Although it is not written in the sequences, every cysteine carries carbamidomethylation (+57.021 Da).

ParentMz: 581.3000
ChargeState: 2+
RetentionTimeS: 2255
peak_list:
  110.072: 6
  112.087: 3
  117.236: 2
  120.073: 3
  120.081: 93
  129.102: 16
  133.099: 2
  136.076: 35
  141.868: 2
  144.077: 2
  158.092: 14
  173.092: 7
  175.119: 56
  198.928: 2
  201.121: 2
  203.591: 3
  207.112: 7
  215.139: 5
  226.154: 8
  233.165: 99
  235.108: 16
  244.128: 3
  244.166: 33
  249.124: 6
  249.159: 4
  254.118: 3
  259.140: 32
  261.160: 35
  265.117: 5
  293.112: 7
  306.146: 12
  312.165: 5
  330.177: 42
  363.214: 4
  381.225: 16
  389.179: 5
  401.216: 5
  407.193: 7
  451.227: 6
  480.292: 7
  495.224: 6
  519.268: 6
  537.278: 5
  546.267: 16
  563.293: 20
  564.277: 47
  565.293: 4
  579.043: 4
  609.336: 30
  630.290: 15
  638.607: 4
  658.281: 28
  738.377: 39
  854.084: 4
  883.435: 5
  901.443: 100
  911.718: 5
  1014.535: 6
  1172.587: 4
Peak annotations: y2 +PK at 244.166, y3 +H at 381.225, y4 +V at 480.292, y5 +E at 609.336, y6 +E at 738.377, y7 +Y at 901.443, y7²⁺ at 451.227, y8 +L at 1014.535, b2 +FL at 261.160, y1-H2O at 129.102, y2-H2O at 226.154, y3-H2O at 363.214, y7-H2O at 883.435, a2 at 233.165, int. YE-CO at 265.117, int. YE at 293.112, int. EEVH at 495.224, imm(H) at 110.072, imm(F) at 120.081, imm(Y) at 136.076
Assignment: FLYEEVHPK (very strong)
Calculated mass: 1160.5866 Da | Precursor error: -1.0 ppm | Intensity explained: 57% | Backbone bonds with an ion: 7 of 8 | Organism: Homo sapiens | Observed mass: 1160.585 Da

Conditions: Species of origin: Homo sapiens. Fragmentation was done with HCD.